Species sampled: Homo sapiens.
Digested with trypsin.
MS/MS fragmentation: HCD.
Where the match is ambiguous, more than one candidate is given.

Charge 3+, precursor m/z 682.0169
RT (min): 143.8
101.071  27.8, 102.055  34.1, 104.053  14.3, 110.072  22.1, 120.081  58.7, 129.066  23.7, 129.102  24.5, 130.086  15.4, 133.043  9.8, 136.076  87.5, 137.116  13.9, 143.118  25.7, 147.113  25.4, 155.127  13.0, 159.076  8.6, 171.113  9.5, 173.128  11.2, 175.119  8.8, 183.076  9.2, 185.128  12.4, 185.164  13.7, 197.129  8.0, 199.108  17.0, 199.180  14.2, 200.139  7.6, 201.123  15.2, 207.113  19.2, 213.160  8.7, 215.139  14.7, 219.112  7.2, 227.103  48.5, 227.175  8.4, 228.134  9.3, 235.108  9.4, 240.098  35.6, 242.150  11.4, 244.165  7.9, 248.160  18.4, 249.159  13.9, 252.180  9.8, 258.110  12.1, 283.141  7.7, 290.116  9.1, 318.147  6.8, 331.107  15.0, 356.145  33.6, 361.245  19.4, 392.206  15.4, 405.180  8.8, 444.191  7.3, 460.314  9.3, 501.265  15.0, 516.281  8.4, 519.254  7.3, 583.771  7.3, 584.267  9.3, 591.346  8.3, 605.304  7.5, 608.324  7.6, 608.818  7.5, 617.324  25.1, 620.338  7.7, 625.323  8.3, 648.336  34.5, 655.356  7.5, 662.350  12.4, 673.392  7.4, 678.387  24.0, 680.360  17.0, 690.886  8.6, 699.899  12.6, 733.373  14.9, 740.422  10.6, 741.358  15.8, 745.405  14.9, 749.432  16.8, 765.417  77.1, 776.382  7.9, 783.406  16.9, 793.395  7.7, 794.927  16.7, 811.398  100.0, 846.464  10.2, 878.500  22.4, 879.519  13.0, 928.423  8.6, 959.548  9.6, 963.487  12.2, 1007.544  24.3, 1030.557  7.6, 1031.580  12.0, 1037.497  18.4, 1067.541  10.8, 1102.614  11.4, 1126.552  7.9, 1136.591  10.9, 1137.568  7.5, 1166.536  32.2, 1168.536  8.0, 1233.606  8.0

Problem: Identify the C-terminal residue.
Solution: Lysine, symbol K.

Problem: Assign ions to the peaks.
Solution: y1 +K (147.113), y2 +T (248.160), y3 +L (361.245), y4 +V (460.314), y6 +SM (678.387), y7 +S (765.417), y8 +I (878.500), y9 +E (1007.544), y10 +E (1136.591), y11²⁺ +P (617.324), b7 (811.398), b9 +PE (1037.497), b9²⁺ (519.254), b10 +E (1166.536), b10²⁺ (583.771), y1-H2O (129.102), y1-NH3 (130.086), y11-H2O²⁺ (608.324), b7-H2O (793.395), a2 (159.076), a7 (783.406), int(SMV) (318.147), int(PEE) (356.145), int(SSMV) (405.180), imm E (102.055), imm M (104.053), imm F (120.081), b10²⁺ 13C (584.267)

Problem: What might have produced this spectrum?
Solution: {"GETKTFFPEEISSMVLTK": "99%"}